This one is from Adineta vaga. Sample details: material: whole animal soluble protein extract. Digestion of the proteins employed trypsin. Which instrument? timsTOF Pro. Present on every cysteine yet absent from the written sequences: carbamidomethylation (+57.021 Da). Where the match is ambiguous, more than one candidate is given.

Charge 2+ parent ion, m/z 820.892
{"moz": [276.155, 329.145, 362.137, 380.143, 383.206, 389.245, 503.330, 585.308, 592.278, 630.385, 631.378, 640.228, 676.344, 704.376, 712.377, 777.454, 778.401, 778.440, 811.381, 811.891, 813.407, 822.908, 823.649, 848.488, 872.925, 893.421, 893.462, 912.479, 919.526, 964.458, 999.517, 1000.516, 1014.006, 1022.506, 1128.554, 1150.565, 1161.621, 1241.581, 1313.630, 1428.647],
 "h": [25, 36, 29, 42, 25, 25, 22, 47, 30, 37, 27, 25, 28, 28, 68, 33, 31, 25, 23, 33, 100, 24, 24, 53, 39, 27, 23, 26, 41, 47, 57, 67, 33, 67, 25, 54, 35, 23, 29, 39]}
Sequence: WTLFEADTASASDVK
Match probability: 60%
Precursor neutral mass: 1639.769 Da
Fragment matches: 383.21 = b3-H2O, 778.40 = y8, 811.89 = precursor-H2O++, 893.42 = y9, 964.46 = b8
Further peaks fit a co-eluting peptide: SNIYNQAAFQIEIK, charge 2, m/z 819.93; its peaks: 630.39 = y5, 777.45 = y6, 848.49 = y7, 919.53 = y8, 1161.62 = y10